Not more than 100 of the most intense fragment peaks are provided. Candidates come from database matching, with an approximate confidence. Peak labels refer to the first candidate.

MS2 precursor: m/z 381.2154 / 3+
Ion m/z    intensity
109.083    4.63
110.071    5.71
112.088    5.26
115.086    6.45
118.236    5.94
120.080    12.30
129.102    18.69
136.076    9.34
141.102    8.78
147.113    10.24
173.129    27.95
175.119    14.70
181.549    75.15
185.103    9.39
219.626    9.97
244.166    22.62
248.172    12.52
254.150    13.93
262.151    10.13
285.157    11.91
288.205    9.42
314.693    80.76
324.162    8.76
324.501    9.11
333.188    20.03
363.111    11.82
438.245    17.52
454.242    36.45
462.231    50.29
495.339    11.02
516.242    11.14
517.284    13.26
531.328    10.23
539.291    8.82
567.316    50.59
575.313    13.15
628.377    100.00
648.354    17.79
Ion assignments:
Imm-R-NH3 112.088
y1 175.119
y2 262.151
y3 333.188
b4 454.242
y4 462.231
y5 575.313
Candidate: RPAELLEASR 99%
Formula: C48H84N16O16; Calculated monoisotopic mass: 1140.6251 Da; Share of listed intensity explained: 19%; Backbone bonds with an ion: 6 of 9; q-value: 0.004; Protein's organism: Mus musculus; Stretches of unproven order: R1-E4

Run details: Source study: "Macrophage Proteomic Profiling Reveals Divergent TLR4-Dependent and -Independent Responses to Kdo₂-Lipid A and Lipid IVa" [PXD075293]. Sample source (organism): Mus musculus. Immortalized mouse bone-marrow-derived macrophages were stimulated with hexa-acylated Kdo2-lipid A or tetra-acylated lipid IVa extracellularly, by transfection, or by Pam3CSK4 priming followed by transfection (non-canonical inflammasome stimulation), and profiled by label-free proteomics. These runs are a pilot comparing acyloxyacyl hydrolase (AOAH) knockout and wild-type macrophages under double stimulation with Kdo2-lipid A. Conditions of this sample: strain: immortalized bone-marrow-derived macrophages (iBMDM); material: cells; genotype: AOAH knockout; treatment: Pam3CSK4 priming then transfected Kdo2-lipid A (double stimulation); time: 6 h priming then 24 h transfection. Digestion protease: trypsin. Note that the data were acquired on LTQ Orbitrap Elite with HCD fragmentation.